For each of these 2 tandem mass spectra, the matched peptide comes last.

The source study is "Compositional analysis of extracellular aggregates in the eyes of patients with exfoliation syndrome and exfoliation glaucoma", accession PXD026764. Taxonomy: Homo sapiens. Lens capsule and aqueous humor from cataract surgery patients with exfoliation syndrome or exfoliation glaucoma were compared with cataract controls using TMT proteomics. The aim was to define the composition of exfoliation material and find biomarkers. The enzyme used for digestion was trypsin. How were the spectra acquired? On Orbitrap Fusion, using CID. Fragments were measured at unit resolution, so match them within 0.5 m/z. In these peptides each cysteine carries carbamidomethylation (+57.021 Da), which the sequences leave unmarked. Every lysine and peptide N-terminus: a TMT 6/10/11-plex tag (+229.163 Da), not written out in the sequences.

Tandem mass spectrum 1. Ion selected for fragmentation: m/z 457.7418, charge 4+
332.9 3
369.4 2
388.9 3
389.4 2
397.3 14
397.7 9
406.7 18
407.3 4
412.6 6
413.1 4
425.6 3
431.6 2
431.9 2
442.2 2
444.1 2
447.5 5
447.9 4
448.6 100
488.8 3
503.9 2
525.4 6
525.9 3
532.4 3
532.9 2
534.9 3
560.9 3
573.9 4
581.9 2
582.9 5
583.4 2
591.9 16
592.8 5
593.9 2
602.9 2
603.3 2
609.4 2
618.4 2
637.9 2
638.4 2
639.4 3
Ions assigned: 447.9 = y3 +CLR, 591.9 = y5 +GS, 592.8 = y5 13C
Ranking:
- RAHGQDLGTAGSCLR (highly likely)
Elemental formula: C71[13C]4H127N26[15N]O24S
Share of listed intensity explained: 10%
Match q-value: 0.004
Stretches of unproven order: R1-A10, G11-S12, C13-R15

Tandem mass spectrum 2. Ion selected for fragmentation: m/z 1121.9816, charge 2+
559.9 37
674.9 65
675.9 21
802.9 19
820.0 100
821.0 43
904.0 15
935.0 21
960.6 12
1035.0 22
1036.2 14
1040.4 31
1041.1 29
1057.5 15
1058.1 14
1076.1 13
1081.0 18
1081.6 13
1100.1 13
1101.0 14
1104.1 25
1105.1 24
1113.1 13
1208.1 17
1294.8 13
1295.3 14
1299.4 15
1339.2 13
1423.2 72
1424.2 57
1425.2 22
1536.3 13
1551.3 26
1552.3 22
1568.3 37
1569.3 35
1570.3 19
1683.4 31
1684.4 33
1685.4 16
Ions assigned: 820.0 = y6, 935.0 = y7 +D, 1208.1 = y9 +CL, 1339.2 = y10 +M, 1568.3 = y12 +QT, 1683.4 = y13 +D, 559.9 = b3 +TND, 674.9 = b4 +D, 802.9 = b5 +Q, 904.0 = b6 +T, 1035.0 = b7 +M, 1423.2 = b10 +CLD, 1536.3 = b11 +I, 1551.3 = y12-NH3, 675.9 = b4 13C, 821.0 = y6 13C, 1036.2 = b7 13C, 1424.2 = b10 13C, 1552.3 = y12-NH3 13C, 1569.3 = y12 13C, 1684.4 = y13 13C
Ranking:
- TNDDQTMCLDINECER (almost certain)
Elemental formula: C84[13C]4H144N25[15N]O36S3
Share of listed intensity explained: 68%
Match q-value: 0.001
Stretches of unproven order: T1-D3, C8-L9, N12-R16